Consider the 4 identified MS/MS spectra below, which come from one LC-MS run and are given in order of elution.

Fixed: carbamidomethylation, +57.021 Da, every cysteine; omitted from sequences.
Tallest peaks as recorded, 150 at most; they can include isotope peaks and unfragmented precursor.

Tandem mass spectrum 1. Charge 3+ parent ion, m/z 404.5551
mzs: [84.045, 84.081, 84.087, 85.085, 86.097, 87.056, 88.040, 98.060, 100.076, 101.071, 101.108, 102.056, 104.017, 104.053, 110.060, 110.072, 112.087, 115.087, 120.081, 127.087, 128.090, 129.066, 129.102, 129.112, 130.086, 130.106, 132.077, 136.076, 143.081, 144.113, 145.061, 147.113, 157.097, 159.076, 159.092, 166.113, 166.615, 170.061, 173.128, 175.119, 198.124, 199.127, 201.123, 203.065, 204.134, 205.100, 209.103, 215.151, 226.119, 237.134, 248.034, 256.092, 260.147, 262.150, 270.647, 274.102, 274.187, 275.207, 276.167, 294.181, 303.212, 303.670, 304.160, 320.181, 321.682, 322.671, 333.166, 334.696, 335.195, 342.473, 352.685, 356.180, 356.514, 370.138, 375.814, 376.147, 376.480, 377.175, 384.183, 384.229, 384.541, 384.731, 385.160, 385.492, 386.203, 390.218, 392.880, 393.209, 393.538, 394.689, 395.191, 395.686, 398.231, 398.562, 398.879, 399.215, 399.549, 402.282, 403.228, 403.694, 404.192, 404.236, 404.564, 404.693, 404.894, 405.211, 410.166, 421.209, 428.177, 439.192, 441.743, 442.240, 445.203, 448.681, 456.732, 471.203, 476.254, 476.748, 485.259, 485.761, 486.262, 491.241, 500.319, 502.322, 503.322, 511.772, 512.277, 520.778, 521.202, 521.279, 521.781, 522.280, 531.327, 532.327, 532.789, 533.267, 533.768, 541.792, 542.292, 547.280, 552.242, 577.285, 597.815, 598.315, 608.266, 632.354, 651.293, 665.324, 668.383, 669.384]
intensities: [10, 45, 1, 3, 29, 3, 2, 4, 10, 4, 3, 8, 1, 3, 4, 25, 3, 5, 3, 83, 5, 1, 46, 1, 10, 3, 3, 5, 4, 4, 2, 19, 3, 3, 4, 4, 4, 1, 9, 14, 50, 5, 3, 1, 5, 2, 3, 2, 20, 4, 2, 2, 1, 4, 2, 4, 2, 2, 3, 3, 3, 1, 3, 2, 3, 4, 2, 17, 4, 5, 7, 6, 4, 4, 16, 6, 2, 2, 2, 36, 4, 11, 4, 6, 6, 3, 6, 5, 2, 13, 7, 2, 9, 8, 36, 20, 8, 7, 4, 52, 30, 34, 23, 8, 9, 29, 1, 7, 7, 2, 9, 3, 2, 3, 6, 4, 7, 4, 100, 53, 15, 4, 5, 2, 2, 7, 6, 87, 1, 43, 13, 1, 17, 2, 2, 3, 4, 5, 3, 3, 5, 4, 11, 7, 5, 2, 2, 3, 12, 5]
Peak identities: y1 (147.113), y2 (303.212), y3 (402.282), y4 (531.327), y5 (668.383), y5(2+) (334.696), y6(2+) (384.229), y7(2+) (441.743), y8(2+) (485.259), y9(2+) (520.778), b4 (445.203), y1-H2O (129.102), y1-NH3 (130.086), y8-H2O(2+) (476.254), y8-NH3(2+) (476.748), y9-H2O(2+) (511.772), b2-NH3 (226.119), b4-NH3 (428.177), a1 (144.113), a2 (215.151), prec-NH3(3+) (398.879), internal AS (159.076), internal SD (203.065), internal VH (237.134), internal ASD-H2O (256.092), internal ASD (274.102), internal SDVH (439.192), internal HEVR (522.280), immonium E-H2O (84.045), immonium K-NH3 (84.081), immonium D (88.040), immonium K (101.108), immonium E (102.056), immonium H (110.072), immonium R-NH3 (112.087), immonium R (129.112), immonium K-NH3 13C (85.085), y1-H2O 13C (130.106), y5(2+) 13C (335.195), y6(2+) 13C (384.731), prec-NH3(3+) 13C (399.215), prec-NH3(3+) 13C2 (399.549), y8(2+) 13C (485.761), y8(2+) 13C2 (486.262), y9-H2O(2+) 13C (512.277), y9(2+) 13C (521.279), y9(2+) 13C2 (521.781), y4 13C (532.327), y5 13C (669.384)
Proposed peptides:
1. [Carbamyl]-KASDVHEVRK, 90%
2. K[Carbamyl]ASDVHEVRK, 10%
Intensity explained: 51%
Precursor neutral mass: 1210.643 Da

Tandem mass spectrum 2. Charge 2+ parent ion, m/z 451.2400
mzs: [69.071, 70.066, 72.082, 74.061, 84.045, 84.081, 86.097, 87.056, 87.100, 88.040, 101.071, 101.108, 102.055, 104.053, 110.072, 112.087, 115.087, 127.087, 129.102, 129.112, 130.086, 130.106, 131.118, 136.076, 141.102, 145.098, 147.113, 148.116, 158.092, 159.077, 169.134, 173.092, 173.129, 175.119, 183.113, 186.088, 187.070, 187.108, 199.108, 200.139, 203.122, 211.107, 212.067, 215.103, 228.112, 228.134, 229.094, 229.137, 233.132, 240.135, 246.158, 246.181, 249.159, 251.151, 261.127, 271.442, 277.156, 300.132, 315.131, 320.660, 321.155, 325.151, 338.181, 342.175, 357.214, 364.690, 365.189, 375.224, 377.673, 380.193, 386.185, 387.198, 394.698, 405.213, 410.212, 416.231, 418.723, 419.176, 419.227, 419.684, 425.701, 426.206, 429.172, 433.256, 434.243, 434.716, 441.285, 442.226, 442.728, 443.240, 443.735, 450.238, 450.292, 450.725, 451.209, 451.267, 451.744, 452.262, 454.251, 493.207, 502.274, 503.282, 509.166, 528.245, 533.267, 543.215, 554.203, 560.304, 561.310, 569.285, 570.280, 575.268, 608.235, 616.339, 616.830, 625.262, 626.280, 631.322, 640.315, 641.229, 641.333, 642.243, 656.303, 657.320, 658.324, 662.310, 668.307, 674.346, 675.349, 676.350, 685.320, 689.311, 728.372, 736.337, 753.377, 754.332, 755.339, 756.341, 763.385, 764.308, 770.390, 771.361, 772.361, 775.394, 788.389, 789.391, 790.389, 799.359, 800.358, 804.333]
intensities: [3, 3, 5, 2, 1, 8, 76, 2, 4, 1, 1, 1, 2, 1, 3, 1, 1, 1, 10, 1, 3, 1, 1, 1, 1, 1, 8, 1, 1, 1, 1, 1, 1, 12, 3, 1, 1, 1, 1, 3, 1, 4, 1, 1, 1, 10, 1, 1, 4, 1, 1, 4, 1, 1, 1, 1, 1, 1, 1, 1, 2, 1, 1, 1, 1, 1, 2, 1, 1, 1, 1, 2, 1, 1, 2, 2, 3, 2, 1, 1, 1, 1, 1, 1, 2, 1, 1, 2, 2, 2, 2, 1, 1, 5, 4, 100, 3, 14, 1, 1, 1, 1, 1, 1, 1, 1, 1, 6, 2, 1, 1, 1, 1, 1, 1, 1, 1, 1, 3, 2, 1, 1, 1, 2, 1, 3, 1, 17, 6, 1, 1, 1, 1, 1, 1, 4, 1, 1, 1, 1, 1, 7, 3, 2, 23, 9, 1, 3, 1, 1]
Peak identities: y1 (147.113), y2 (246.181), y3 (375.224), y4 (503.282), y5 (560.304), y6 (674.346), y7 (788.389), y7(2+) (394.698), b2 (228.134), b3 (342.175), b6 (656.303), y1-H2O (129.102), y1-NH3 (130.086), y3-H2O (357.214), y6-NH3 (657.320), y7-NH3 (771.361), y7-NH3(2+) (386.185), b2-NH3 (211.107), b3-NH3 (325.151), a2 (200.139), prec-NH3(2+) (442.728), internal GQ-CO (158.092), internal GQ (186.088), internal NN (229.094), internal NGQ (300.132), internal GQE (315.131), internal NGQE (429.172), immonium V (72.082), immonium E-H2O (84.045), immonium K-NH3 (84.081), immonium L/I (86.097), immonium N (87.056), immonium Q (101.071), immonium K (101.108), immonium E (102.055), immonium L/I 13C (87.100), y1-H2O 13C (130.106), y1 13C (148.116), b2 13C (229.137), y5 13C (561.310), y6-NH3 13C (658.324), y6 13C (675.349), y6 13C2 (676.350), y7-NH3 13C (772.361), y7 13C (789.391), y7 13C2 (790.389)
Proposed peptides:
1. INNGQEVK, 99%
Intensity explained: 49%
Precursor neutral mass: 900.465 Da

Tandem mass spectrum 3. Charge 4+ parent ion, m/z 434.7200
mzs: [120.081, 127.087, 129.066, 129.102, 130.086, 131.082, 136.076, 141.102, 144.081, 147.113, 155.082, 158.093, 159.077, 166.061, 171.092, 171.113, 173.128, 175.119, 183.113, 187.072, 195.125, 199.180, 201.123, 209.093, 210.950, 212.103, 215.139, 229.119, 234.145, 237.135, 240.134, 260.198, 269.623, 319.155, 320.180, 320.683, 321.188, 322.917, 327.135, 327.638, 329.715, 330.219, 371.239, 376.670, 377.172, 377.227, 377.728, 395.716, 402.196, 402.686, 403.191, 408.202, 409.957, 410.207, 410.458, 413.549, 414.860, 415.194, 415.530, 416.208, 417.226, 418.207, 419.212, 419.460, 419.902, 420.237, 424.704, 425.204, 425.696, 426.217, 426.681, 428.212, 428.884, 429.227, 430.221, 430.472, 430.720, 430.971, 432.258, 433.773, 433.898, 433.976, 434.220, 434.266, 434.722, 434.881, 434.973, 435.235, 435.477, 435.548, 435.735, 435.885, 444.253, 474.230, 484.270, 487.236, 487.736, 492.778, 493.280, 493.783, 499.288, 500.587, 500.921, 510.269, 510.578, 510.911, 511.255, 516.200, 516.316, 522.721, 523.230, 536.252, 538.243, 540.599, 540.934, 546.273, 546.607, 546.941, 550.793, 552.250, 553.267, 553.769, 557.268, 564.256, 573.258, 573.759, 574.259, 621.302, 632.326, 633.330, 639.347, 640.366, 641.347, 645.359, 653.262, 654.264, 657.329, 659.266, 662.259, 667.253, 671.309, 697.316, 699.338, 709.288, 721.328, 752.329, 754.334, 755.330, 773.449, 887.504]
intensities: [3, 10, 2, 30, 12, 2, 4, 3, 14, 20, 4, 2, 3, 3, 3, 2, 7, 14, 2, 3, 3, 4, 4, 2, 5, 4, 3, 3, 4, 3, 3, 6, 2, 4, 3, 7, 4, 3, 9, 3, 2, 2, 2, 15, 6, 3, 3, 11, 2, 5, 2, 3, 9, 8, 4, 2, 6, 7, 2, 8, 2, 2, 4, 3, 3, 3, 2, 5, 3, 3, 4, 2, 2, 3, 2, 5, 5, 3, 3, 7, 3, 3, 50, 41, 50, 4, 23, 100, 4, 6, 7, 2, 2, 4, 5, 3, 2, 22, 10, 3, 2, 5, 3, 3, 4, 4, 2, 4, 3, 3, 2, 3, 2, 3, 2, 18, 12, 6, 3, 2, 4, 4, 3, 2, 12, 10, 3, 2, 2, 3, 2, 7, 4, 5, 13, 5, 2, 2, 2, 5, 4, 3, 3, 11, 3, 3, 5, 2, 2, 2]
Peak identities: y1 (147.113), y2 (260.198), y4 (516.316), y5 (645.359), y6 (773.449), y7 (887.504), y7(2+) (444.253), y8(2+) (492.778), y12(3+) (500.587), y13(4+) (409.957), b2 (237.135), b5(2+) (319.155), b6 (752.329), b6(2+) (376.670), b7(2+) (425.204), b9(2+) (546.273), y1-H2O (129.102), y1-NH3 (130.086), y4-NH3 (499.288), y8-NH3(2+) (484.270), prec-H2O(4+) (430.221), prec-NH3(4+) (430.472), prec(4+) (434.722), b6(2+) 13C (377.172), y13(4+) 13C (410.207), y13(4+) 13C2 (410.458), prec-NH3(4+) 13C (430.720), prec-NH3(4+) 13C2 (430.971), prec(4+) 13C (434.973), y8(2+) 13C (493.280), y8(2+) 13C2 (493.783), y12(3+) 13C (500.921)
Proposed peptides:
1. VHREDDPNKEQQLK, 90%
Intensity explained: 31%
Precursor neutral mass: 1734.851 Da

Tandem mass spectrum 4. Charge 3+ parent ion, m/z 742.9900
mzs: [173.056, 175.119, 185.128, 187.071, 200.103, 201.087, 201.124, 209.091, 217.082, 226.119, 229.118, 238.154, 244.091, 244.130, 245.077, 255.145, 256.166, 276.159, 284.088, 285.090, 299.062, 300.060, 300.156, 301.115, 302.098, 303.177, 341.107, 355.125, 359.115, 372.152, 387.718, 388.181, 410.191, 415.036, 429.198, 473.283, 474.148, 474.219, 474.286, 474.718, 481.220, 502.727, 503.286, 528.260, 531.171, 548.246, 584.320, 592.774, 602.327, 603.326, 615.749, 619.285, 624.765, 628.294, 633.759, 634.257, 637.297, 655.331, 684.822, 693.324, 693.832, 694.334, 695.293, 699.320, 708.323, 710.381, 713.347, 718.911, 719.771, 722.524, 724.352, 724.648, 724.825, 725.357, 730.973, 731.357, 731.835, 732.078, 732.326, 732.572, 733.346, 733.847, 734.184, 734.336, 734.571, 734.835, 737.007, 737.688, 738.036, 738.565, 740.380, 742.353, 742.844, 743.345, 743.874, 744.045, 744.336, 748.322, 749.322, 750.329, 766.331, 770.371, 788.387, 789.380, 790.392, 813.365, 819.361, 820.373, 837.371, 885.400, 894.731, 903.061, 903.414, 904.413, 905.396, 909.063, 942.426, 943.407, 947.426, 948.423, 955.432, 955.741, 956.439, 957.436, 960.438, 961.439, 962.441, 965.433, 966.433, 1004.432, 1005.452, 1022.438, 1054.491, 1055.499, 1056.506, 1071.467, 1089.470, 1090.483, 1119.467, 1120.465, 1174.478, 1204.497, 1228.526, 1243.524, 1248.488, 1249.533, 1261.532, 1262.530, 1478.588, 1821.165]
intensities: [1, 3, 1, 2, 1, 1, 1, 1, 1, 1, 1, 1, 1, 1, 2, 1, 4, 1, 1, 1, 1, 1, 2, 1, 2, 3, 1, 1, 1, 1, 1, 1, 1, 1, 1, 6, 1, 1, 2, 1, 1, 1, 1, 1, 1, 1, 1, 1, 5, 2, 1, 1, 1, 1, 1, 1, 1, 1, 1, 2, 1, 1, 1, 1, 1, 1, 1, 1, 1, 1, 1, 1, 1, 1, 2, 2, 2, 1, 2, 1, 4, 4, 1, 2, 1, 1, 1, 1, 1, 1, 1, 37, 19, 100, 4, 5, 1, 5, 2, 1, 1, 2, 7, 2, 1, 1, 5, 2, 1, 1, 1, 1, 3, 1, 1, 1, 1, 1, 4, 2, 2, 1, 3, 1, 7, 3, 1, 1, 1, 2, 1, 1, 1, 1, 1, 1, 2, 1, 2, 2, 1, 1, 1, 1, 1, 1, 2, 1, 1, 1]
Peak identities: y1 (175.119), y2 (303.177), y4 (473.283), y5 (602.327), y6 (731.357), y7 (788.387), y8 (903.414), y9 (960.438), y10 (1089.470), y11 (1204.497), y12 (1261.532), y13(2+) (695.293), b4 (429.198), b6 (637.297), b7 (766.331), b8 (837.371), b9 (965.433), b10 (1022.438), b12(2+) (633.759), y5-H2O (584.320), y6-H2O (713.347), y7-H2O (770.371), y8-H2O (885.400), y9-H2O (942.426), y9-NH3 (943.407), y10-H2O (1071.467), y12-H2O (1243.524), b2-H2O (209.091), b5-H2O (548.246), b6-H2O (619.285), b7-H2O (748.322), b8-H2O (819.361), b8-H2O(2+) (410.191), b9-H2O (947.426), b9-H2O(2+) (474.219), b10-H2O (1004.432), b10-H2O(2+) (502.727), b11-H2O (1119.467), b11-NH3 (1120.465), b12-H2O (1248.488), b12-H2O(2+) (624.765), b15-NH3 (1478.588), a3 (300.156), internal GD (173.056), internal EG (187.071), internal AQ (200.103), internal AE (201.087), internal DE-CO (217.082), internal DE (245.077), internal GDE-H2O (284.088), internal QGD (301.115), internal GDE (302.098), internal AQGD (372.152), y4 13C (474.286), b9-H2O(2+) 13C (474.718), y5 13C (603.326), b12(2+) 13C (634.257), b7-H2O 13C (749.322), b7-H2O 13C2 (750.329), y8 13C (904.413), b9-H2O 13C (948.423), y9 13C (961.439), y9 13C2 (962.441), b9 13C (966.433), y12 13C (1262.530)
Proposed peptides:
1. EPTTHAEAQGDEGDGEEGLQR picked at isotope +1, 90%
Intensity explained: 30%
Precursor neutral mass: 2225.948 Da (M+1 peak)

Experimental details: The origin of the sample is Homo sapiens. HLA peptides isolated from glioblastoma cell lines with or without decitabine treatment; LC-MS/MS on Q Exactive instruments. Conditions of this sample: material: glioblastoma cell line cells. Note that fragmentation was by HCD.